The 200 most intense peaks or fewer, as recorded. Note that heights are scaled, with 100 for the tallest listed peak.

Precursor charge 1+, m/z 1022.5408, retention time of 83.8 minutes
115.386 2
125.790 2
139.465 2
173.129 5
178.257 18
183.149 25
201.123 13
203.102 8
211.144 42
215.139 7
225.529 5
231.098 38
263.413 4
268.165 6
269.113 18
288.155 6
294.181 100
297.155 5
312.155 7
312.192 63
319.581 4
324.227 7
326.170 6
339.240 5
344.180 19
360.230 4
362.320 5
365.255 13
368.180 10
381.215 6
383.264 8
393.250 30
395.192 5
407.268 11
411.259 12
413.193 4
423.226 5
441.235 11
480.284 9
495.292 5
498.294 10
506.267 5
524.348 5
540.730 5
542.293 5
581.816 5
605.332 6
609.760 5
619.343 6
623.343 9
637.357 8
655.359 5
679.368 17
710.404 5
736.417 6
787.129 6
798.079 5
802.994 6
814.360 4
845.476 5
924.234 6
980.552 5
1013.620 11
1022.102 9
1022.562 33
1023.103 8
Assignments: 269.11 (y2 +SY) | 368.18 (y3 +V) | 679.37 (y6 +PLT) | 231.10 (b2 +TE) | 344.18 (b3 +L) | 441.24 (b4 +P) | 655.36 (b6 +LT) | 423.23 (b4-H2O) | 637.36 (b6-H2O) | 736.42 (b7-H2O) | 203.10 (a2) | 288.16 (internal TVS) | 294.18 (internal PLT-H2O) | 312.19 (internal PLT) | 324.23 (internal LPL) | 411.26 (internal PLTV) | 498.29 (internal PLTVS)
Match: TELPLTVSY - high, 99%
Modified residues: none
Molecular formula: C47H75N9O16
Monoisotopic mass: 1021.5332 Da
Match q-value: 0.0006
Species: Homo sapiens
Neutral mass: 1021.534 Da
Stretches of unproven order: T1-E2, L5-T6, S8-Y9

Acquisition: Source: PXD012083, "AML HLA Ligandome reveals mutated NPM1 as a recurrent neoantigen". The sample originates from Homo sapiens. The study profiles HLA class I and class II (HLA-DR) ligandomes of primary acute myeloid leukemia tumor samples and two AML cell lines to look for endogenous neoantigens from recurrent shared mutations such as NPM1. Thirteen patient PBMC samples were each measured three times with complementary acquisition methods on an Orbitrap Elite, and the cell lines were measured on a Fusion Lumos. The sample: clinical group: acute myeloid leukemia; extract: HLA-bound peptides (immunoprecipitation). Note that the peptides were measured with no protease digestion. Fragmentation type: HCD.